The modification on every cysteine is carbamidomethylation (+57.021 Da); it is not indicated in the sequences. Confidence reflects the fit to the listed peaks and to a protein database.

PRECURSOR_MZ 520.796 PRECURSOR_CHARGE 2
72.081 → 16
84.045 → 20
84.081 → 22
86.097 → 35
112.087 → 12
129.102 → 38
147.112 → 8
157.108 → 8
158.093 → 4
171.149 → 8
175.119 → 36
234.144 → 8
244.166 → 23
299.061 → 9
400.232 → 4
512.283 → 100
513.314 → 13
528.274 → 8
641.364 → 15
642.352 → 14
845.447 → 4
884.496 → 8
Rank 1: RLEELPAGR
Confidence: 99%
Backbone bonds with an ion: 5 of 8 | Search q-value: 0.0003 | Source protein: Iron-chelator utilization protein (PP_1056, Q88NZ7) | Position in protein: 153-161 | Taxon: Pseudomonas putida | Observed mass: 1039.577 Da
Peak annotations:
512.283 → p-NH3 2+
175.119 → y1
86.097 → imm. L/I
84.045 → imm. E-H2O
641.364 → b5
642.352 → y6
513.314 → y5
112.087 → imm. R-NH3
528.274 → b4
884.496 → y8
157.108 → y1-H2O
158.093 → y1-NH3
400.232 → y4

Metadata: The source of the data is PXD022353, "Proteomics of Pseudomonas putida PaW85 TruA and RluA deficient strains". Biological source: Pseudomonas putida KT2440. Sample details: strain: PaW85 (KT2440 isogenic); material: whole cells; genotype: wild type; medium: M9 glucose + casamino acids; time: mid-log phase. For digestion, trypsin was used. MS instrument: LTQ Orbitrap XL.